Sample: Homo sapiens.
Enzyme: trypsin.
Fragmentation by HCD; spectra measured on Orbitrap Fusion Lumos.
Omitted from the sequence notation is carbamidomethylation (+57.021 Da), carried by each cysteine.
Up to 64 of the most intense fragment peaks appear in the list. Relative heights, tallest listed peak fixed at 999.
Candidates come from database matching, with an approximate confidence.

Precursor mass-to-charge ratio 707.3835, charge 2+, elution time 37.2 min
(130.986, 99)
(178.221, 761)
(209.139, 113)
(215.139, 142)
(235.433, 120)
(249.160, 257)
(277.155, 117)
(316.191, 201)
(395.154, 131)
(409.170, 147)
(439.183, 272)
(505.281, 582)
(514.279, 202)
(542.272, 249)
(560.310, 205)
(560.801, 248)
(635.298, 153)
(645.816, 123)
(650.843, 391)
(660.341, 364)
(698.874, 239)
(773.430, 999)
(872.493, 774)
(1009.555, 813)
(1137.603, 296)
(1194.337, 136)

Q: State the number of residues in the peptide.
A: Residue count: 10.

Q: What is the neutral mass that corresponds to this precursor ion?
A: M = (m/z − 1.00728) × 2 = 1412.752 Da.

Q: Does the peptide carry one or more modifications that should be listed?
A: Yes, it has a diglycine remnant of ubiquitin on K8.

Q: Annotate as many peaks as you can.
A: 660.341: y4; 773.430: y5; 872.493: y6; 1009.555: y7; 505.281: y7^2; 1137.603: y8; 650.843: y9^2; 277.155: b2; 542.272: b4; 560.310: y8-H2O^2; 560.801: y8-NH3^2; 249.160: a2; 514.279: a4; 698.874: parent-NH3^2

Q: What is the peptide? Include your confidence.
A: IYQHVINK(+114.04)ER
Chance of being right: 99%

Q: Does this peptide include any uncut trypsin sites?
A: It has none.

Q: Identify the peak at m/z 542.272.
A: At m/z 542.272 the ion is b4, which denotes the first 4 residues (IYQH), charge 1+.

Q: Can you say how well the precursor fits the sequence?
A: m/z (calc) = 707.3835; error = 0.0 ppm.

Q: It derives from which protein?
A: CTP synthase 2 (CTPS2, Q9NRF8), residues 93 to 102.